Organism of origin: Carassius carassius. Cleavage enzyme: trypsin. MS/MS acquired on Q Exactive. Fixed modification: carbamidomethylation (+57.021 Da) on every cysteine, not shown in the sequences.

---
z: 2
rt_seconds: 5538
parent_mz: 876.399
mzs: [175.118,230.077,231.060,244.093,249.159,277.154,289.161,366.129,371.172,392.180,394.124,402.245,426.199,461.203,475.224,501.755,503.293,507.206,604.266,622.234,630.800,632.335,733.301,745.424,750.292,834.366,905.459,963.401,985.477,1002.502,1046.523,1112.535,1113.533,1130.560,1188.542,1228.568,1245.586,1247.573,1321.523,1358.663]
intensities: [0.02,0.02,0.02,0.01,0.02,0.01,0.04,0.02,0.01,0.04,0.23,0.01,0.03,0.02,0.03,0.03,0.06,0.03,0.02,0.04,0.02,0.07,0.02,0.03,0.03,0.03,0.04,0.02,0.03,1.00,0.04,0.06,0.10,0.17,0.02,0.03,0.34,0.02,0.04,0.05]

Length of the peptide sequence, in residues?
Number of residues: 14.

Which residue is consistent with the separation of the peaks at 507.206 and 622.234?
Here the gap is 115.028, a match for aspartate (D) with its residue mass of 115.027.

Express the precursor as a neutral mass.
1750.783 Da. Working: subtract the proton mass 1.00728 from the m/z, then multiply by 2.

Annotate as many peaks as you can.
y1 175.118
b2 231.060
internal DQ 244.093
internal YL-CO 249.159
internal YL 277.154
y2 289.161
a3 366.129
internal PCI 371.172
internal DYL 392.180
b3 394.124
y3 402.245
y8 2+ 501.755
y4 503.293
b4 507.206
b5 622.234
y5 632.335
y6 745.424
b6 750.292
y8-NH3 985.477
y8 1002.502
y9-NH3 1113.533
y9 1130.560
y10-NH3 1228.568
y10 1245.586
y11 1358.663

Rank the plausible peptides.
DDYLDQPCIETINR 99%